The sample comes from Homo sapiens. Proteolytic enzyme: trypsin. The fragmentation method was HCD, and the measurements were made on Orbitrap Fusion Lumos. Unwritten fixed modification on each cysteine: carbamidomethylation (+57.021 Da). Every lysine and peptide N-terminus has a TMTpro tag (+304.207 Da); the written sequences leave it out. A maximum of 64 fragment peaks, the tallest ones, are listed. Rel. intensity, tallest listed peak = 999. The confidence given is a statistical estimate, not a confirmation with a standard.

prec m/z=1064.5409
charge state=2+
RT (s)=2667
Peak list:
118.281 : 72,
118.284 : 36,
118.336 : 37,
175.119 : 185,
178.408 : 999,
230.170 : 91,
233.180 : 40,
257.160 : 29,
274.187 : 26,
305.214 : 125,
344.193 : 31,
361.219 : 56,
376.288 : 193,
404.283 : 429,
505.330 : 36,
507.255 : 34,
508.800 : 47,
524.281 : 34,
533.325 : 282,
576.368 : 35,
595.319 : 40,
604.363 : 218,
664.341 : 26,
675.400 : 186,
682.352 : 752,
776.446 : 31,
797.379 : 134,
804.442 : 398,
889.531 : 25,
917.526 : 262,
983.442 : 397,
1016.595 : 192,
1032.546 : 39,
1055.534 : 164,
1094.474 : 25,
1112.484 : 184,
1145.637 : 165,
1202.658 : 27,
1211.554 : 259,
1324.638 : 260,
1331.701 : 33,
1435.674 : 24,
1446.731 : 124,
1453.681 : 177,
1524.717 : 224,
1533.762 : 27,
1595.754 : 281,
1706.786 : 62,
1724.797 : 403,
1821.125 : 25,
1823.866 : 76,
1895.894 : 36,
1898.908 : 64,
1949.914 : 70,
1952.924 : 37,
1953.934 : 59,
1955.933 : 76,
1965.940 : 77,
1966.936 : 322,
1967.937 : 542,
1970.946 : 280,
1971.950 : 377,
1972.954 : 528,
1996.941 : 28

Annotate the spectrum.
175.119 is y1; 274.187 is y2; 361.219 is y3; 524.281 is y4; 595.319 is y5; 682.352 is y6; 797.379 is y7; 983.442 is y9; 1112.484 is y10; 1211.554 is y11; 1324.638 is y12; 1453.681 is y13; 1524.717 is y14; 1595.754 is y15; 1724.797 is y16; 404.283 is b1; 533.325 is b2; 604.363 is b3; 675.400 is b4; 804.442 is b5; 917.526 is b6; 1016.595 is b7; 1145.637 is b8; 1202.658 is b9; 1331.701 is b10; 1446.731 is b11; 1533.762 is b12; 257.160 is y2-NH3; 344.193 is y3-NH3; 507.255 is y4-NH3; 664.341 is y6-H2O; 1094.474 is y10-H2O; 1435.674 is y13-H2O; 1706.786 is y16-H2O; 376.288 is a1; 505.330 is a2; 576.368 is a3; 776.446 is a5; 889.531 is a6; 1055.534 is precursor-H2O++; 305.214 is intact tag

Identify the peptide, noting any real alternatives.
VEAAEIVEGEDSAYSVR
Estimated confidence: 99%

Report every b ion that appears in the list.
b1, b2, b3, b4, b5, b6, b7, b8, b9, b10, b11 and b12.

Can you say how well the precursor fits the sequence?
Theoretical m/z = 1064.5401, thus error = +0.8 ppm.

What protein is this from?
Filamin-C (FLNC, Q14315), residues 2261 to 2277.